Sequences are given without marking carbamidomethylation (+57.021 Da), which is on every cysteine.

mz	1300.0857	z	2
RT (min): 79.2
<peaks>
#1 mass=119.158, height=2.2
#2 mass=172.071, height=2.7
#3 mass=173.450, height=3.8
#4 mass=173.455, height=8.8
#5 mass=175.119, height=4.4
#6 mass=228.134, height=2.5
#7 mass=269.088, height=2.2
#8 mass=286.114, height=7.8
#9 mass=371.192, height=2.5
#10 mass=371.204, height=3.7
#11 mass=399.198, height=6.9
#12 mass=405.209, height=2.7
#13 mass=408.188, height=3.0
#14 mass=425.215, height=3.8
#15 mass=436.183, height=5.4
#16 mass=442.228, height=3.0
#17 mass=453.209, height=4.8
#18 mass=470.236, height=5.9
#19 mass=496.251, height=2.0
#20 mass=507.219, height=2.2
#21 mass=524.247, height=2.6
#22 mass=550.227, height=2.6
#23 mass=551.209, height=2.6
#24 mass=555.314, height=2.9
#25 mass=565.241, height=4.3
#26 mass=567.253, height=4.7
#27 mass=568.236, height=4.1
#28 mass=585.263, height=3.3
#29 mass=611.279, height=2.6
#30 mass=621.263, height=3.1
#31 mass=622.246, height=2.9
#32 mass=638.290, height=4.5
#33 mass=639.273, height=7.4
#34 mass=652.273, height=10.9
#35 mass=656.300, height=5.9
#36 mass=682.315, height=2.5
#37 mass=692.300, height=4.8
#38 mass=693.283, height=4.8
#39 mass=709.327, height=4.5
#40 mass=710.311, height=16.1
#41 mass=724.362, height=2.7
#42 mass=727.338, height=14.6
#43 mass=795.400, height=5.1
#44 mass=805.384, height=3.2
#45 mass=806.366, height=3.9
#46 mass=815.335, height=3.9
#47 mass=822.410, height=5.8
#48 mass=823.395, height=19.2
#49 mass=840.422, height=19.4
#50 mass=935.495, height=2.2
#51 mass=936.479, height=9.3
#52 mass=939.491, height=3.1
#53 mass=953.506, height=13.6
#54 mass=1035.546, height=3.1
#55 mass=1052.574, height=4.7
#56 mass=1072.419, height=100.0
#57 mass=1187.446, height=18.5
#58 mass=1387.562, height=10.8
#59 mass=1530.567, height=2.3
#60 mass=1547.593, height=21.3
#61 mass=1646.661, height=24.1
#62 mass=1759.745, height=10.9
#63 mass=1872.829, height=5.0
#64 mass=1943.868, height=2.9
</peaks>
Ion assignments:
172.07 b(2)+
175.12 y(1)+
228.13 int NL
269.09 b(3)-NH3+
286.11 b(3)+
371.19 int LADA
371.20 a(4)+
399.20 b(4)+
405.21 y(3)+
453.21 b(5)-NH3+
470.24 b(5)+
565.24 y(4)+
567.25 b(6)-H2O+
568.24 b(6)-NH3+
585.26 b(6)+
638.29 b(7)-H2O+
639.27 b(7)-NH3+
652.27 y(5)+
656.30 b(7)+
709.33 b(8)-H2O+
710.31 b(8)-NH3+
727.34 b(8)+
815.34 y(6)+
822.41 b(9)-H2O+
823.40 b(9)-NH3+
840.42 b(9)+
935.50 b(10)-H2O+
936.48 b(10)-NH3+
953.51 b(10)+
1035.55 b(11)-NH3+
1052.57 b(11)+
1072.42 y(8)+
1187.45 y(9)+
1387.56 y(11)+
1530.57 y(12)-NH3+
1547.59 y(12)+
1646.66 y(13)+
1759.75 y(14)+
1872.83 y(15)+
1943.87 y(16)+
Best candidate: GNNLADAALIVCSLDPCYSCTER
Confidence: very strong, 99%
Modifications: only the fixed ones; Calculated mass: 2598.1513 Da; Precursor mass error: +2.1 ppm; Share of listed intensity explained: 83%; Bonds covered: 18 of 22; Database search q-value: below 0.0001; Residues the ladder does not order: G1-N2, S13-L14, P16-C17, T21-E22

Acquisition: Species in the dataset: Sulfurospirillum multivorans and Sulfurospirillum cavolei NBRC 109482. Conditions of this sample: material: cells; extract: crude extract, short SDS gel cleanup. The proteins were cleaved with trypsin. The instrument in this experiment was Orbitrap Fusion; ions were fragmented by HCD.